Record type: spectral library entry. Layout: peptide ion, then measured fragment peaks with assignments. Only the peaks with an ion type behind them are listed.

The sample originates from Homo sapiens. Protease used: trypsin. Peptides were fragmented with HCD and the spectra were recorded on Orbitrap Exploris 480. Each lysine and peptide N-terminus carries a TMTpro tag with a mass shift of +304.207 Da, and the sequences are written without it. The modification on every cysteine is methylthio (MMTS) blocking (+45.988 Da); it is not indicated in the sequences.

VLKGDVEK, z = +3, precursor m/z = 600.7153
305.21, 1.00 cleaved tag
376.29, 0.29 a1
404.28, 0.64 b1
451.32, 0.59 y1
517.37, 0.25 b2
561.36, 0.15 b5^2
580.36, 0.18 y2
679.43, 0.25 y3
851.48, 0.35 y5
Posterior probability: 99%

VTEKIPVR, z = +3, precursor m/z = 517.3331
158.09, 0.15 y1-17
175.12, 1.00 y1
305.21, 0.51 cleaved tag
354.21, 0.18 y3-17
371.24, 0.28 y3
376.29, 0.20 a1
404.28, 0.67 b1
533.84, 0.27 b4^2
634.37, 0.12 b3
Posterior probability: 99%

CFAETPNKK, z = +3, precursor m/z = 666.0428
120.08, 0.21 F immonium
305.21, 0.94 cleaved tag
426.22, 0.12 a1
451.32, 1.00 y1
454.21, 0.27 b1
547.86, 0.16 y4^2
601.28, 0.14 b2
672.32, 0.33 b3
801.36, 0.39 b4
902.41, 0.20 b5
1094.72, 0.19 y4
Posterior probability: 99%

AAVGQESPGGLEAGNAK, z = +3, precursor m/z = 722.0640
155.08, 0.25 internal PG
186.09, 0.19 internal GQ
212.10, 0.62 internal PGG
305.21, 0.63 cleaved tag
325.19, 0.20 internal PGGL
376.25, 0.38 b1
447.29, 0.67 b2
451.32, 0.86 y1
454.23, 0.21 internal PGGLE
522.36, 0.44 y2
546.36, 1.00 b3
603.38, 0.32 b4
693.42, 0.46 y4
731.44, 0.49 b5
764.46, 0.46 y5
860.48, 0.35 b6
893.50, 0.21 y6
919.52, 0.15 a7
947.51, 0.55 b7
Posterior probability: 99%